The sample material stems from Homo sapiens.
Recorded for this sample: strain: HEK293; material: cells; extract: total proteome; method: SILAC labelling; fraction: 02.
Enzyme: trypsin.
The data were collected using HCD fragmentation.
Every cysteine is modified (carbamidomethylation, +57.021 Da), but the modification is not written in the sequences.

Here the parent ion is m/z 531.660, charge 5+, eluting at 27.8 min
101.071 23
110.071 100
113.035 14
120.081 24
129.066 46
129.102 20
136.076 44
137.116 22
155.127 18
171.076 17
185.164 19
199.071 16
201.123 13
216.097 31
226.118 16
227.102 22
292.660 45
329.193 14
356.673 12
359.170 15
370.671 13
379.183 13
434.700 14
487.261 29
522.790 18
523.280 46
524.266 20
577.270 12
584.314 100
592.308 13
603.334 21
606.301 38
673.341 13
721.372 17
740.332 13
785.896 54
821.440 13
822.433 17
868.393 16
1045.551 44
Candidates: {"TNPEVHNYQPQYHPNIHPSQPR with an M+1 precursor": 0.90}
Modified residues: none
Intensity explained: 61%
Bonds covered: 7 of 21
Organism: Homo sapiens
Measured neutral mass: 2653.264 Da (M+1 peak)
Residues whose order the peaks leave open: T1-N2, P3-Q9, P10-Q11, Y12-H13, P14-I16, S19-R22
Peak annotations: 101.07 imm Q, 110.07 imm H, 136.08 imm Y, 199.07 b2-NH3, 216.10 b2, 226.12 internal QP, 227.10 internal PE, 292.66 y5 2+, 487.26 y4, 523.28 y9 2+, 524.27 y13 3+, 577.27 internal PEVHN, 584.31 y5, 673.34 y11 2+, 721.37 y6, 740.33 internal PEVHNY, 785.90 y13 2+, 1045.55 y9